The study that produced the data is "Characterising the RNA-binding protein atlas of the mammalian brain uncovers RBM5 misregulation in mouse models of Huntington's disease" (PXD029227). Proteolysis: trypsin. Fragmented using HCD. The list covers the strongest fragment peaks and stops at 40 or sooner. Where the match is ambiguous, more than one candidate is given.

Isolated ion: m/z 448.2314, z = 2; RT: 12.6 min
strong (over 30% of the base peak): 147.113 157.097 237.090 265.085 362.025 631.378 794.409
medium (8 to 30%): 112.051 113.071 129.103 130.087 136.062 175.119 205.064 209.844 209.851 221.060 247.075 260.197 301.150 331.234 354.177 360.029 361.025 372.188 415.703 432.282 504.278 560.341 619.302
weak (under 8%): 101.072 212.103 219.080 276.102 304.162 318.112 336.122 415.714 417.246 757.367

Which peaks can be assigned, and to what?
147.11  y1+ +K
260.20  y2+ +I
331.23  y3+ +A
432.28  y4+ +T
560.34  y5+ +Q
631.38  y6+ +A
794.41  y7+ +M(+31.99)
265.09  b2+ +TM(+31.99)
336.12  b3+ +A
129.10  y1-H2O+
130.09  y1-NH3+
247.08  b2-H2O+
318.11  b3-H2O+
237.09  a2+
301.15  int(AQT)
372.19  int(AQTA)
101.07  imm Q

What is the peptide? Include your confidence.
TM(+31.99)AQTAIK, fairly confident, 90%

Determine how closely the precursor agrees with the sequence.
The error is +0.2 ppm, given a calculated m/z of 448.2313.

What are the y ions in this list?
y1, y2, y3, y4, y5, y6 and y7.